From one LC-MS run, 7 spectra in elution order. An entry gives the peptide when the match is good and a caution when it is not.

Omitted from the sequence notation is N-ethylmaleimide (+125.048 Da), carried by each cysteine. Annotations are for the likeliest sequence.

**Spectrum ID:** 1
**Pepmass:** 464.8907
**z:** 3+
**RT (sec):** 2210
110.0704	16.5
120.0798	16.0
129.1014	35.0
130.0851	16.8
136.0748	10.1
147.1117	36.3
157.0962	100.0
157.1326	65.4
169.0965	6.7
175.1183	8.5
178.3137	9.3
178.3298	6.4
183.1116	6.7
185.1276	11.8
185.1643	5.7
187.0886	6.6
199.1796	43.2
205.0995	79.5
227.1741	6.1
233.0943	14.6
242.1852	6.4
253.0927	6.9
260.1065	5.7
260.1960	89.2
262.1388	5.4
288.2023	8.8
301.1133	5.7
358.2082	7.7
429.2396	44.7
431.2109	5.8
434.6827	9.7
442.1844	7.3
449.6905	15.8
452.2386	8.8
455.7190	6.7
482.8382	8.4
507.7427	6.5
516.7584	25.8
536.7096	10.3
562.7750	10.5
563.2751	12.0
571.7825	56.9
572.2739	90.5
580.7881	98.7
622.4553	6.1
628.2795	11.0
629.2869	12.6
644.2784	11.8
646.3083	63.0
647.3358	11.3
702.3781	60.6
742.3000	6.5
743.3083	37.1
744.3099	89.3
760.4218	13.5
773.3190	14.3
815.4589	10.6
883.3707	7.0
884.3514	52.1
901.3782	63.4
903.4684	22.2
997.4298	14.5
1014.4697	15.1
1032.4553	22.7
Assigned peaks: 580.7881: y9++, 572.2739: y9-NH3++, 260.1960: y2, 205.0995: a2, 646.3083: y10++, 571.7825: y9-H2O++, 147.1117: y1, 129.1014: y1-H2O, 516.7584: y8++, 903.4684: y7, 130.0851: y1-NH3, 233.0943: b2, 452.2386: y7++, 242.1852: y2-H2O, 431.2109: y10+++
Putative peptide: TMQEGWREDLK, confident, 98%
Measured neutral mass: 1391.650 Da

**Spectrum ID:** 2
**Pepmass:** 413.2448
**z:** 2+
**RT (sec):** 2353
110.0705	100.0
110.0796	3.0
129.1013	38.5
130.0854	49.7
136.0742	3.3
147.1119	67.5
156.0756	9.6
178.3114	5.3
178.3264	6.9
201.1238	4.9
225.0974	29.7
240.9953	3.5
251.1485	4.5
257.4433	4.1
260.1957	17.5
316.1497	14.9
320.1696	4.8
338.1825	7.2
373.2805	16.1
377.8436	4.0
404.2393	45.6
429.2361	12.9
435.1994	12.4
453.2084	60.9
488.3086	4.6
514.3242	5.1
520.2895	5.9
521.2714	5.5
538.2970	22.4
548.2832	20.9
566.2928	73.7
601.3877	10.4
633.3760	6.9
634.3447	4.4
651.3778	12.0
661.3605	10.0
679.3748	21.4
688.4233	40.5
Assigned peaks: none
Putative peptide: not identified
Measured neutral mass: 824.475 Da

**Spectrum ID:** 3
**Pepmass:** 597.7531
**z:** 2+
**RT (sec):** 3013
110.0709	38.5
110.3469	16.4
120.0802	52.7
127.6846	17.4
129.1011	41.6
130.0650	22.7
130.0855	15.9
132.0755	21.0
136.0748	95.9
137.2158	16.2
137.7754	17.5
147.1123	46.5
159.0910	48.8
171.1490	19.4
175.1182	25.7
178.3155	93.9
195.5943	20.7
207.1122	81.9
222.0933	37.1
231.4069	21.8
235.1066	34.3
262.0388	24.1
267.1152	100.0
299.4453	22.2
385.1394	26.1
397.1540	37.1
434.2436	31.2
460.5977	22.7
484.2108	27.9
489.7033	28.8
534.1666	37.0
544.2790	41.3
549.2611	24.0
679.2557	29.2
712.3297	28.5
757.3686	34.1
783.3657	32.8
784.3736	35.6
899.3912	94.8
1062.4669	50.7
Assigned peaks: none
Putative peptide: none found
Measured neutral mass: 1193.492 Da

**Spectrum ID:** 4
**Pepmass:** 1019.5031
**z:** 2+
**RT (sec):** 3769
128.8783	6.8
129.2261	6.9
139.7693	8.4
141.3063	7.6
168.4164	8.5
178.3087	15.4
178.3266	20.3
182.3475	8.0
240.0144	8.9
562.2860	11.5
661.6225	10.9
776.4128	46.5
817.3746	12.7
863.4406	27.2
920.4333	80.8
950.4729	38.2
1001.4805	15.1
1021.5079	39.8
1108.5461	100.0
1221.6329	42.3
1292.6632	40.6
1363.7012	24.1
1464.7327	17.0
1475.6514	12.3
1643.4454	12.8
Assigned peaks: none
Putative peptide: no peptide assigned
Measured neutral mass: 2036.992 Da

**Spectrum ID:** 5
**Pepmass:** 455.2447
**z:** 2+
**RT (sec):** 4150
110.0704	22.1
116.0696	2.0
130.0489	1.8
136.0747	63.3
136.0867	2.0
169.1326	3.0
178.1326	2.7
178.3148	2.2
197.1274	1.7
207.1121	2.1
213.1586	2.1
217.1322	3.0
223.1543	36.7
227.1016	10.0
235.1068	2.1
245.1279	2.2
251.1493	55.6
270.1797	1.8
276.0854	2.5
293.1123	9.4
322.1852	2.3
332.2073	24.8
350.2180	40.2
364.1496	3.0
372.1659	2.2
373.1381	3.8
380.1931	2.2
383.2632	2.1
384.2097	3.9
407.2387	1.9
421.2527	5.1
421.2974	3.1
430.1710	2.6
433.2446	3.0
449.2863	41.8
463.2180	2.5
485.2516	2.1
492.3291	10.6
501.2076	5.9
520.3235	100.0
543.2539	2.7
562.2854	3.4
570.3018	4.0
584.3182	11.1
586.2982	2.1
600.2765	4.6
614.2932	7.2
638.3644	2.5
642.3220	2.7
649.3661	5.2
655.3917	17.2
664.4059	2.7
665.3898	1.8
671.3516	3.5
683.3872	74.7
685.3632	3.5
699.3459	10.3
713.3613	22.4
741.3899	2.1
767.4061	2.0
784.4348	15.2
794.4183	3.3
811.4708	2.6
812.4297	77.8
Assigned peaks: none
Putative peptide: unidentified
Measured neutral mass: 908.475 Da

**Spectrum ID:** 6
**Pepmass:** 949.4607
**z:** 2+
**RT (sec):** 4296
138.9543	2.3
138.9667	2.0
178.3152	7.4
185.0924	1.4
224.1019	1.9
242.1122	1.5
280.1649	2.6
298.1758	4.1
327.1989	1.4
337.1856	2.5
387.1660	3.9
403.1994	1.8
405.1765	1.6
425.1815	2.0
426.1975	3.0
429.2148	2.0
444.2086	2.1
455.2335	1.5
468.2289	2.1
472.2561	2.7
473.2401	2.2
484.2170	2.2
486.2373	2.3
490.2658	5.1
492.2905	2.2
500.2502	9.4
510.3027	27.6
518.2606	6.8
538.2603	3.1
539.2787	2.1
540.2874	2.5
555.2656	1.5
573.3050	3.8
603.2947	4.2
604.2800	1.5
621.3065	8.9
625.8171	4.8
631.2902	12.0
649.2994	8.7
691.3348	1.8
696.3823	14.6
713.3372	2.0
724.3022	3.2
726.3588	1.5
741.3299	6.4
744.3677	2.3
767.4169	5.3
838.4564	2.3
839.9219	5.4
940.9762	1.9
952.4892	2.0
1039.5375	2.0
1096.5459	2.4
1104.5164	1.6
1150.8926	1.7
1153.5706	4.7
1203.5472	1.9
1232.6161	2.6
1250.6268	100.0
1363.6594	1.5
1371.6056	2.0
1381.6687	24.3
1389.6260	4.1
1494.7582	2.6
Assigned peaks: none
Putative peptide: unknown
Measured neutral mass: 1896.907 Da

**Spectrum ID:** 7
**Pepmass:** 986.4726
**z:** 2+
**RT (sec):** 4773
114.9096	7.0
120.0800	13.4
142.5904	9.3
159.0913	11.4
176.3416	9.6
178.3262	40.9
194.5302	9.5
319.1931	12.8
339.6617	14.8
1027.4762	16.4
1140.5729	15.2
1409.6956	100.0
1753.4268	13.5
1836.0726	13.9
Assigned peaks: 1409.6956: y12, 1027.4762: y8, 1140.5729: y9, 120.0800: F immonium, 159.0913: W immonium
Putative peptide: AENTFPTALAWQAPACR, possible, 60%
Measured neutral mass: 1970.931 Da

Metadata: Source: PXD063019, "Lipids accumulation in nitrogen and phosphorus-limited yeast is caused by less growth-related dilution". The study's record names Yarrowia lipolytica and Rhodotorula toruloides. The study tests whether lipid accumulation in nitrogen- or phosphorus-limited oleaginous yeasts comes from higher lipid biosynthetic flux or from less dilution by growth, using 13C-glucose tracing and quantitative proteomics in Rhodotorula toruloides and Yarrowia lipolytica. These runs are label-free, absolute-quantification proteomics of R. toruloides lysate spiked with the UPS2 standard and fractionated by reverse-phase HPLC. Sample conditions: strain: IFO0880; material: cells; method: label-free data-dependent acquisition, Orbitrap Fusion Lumos. The enzyme used for digestion was trypsin. Fragmentation was done with HCD.